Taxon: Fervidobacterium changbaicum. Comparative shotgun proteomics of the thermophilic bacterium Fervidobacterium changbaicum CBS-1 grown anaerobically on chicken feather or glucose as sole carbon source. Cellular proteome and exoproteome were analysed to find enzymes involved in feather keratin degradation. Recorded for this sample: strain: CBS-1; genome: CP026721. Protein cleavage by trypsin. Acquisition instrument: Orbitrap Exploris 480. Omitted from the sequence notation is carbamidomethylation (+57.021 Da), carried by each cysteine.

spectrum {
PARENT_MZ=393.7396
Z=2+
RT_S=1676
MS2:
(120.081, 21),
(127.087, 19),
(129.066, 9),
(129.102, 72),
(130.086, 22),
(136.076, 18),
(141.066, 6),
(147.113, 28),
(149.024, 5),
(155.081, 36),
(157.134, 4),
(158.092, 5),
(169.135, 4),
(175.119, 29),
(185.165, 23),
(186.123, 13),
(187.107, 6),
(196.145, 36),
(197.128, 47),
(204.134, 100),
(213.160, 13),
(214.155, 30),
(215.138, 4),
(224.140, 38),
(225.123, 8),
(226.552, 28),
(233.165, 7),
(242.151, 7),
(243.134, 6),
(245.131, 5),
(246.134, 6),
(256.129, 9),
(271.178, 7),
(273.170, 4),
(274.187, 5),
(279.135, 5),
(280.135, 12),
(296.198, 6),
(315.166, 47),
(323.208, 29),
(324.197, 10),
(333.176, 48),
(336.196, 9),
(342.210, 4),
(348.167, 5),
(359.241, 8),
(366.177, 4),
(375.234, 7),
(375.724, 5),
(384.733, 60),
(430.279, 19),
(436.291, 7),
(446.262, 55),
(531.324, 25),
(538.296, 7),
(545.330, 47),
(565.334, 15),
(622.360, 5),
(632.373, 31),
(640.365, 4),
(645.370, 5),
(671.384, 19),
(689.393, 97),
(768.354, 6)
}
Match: QLVLEGK
Confidence in the match: tentative
Other contenders: QLVELGK (doubtful)
What each peak is, assuming the first: 147.113 y1; 204.134 y2; 333.176 y3; 446.262 y4; 545.330 y5; 273.170 y5 2+; 242.151 b2; 640.365 b6; 129.102 y1-H2O; 130.086 y1-NH3; 186.123 y2-H2O; 187.107 y2-NH3; 315.166 y3-H2O; 224.140 b2-H2O; 225.123 b2-NH3; 323.208 b3-H2O; 436.291 b4-H2O; 565.334 b5-H2O; 622.360 b6-H2O; 214.155 a2; 384.733 precursor-H2O 2+; 185.165 internal LV-CO; 213.160 internal LV; 215.138 internal LE-CO; 243.134 internal LE